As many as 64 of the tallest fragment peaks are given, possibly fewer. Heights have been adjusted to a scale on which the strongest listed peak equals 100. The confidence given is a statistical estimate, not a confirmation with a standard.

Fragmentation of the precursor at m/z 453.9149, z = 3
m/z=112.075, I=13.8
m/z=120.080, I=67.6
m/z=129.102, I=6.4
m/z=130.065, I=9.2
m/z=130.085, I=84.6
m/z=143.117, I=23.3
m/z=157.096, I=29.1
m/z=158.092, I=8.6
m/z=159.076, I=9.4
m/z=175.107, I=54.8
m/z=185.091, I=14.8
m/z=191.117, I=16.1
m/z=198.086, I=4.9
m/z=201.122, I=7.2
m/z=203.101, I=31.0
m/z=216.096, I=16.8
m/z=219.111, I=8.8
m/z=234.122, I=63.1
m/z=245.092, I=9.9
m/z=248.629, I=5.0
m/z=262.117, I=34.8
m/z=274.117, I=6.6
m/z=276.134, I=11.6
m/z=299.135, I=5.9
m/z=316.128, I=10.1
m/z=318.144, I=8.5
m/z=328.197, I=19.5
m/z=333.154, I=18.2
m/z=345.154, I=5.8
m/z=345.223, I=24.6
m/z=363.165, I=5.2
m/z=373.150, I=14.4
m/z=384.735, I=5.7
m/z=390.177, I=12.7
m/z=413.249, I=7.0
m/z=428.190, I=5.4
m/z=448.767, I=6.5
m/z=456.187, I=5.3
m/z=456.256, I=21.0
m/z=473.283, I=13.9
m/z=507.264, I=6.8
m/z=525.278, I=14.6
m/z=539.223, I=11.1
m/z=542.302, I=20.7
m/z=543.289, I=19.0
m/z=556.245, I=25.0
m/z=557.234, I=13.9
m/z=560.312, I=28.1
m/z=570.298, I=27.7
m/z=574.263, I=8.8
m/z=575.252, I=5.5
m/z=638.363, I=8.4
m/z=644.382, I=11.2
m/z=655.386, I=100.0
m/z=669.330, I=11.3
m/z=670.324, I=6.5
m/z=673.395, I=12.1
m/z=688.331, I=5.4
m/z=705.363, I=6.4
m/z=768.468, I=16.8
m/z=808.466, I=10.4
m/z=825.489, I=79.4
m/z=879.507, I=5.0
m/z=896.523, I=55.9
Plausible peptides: unassigned
Observed mass: 1358.723 Da

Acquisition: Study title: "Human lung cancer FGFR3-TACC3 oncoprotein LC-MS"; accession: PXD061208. Derived from Homo sapiens. Experimental condition: strain: A549; material: cell lysate immunoprecipitate; genotype: FGFR3 overexpression; extract: anti-FLAG immunoprecipitation. Digest: trypsin. Setup: Orbitrap Exploris 480, HCD.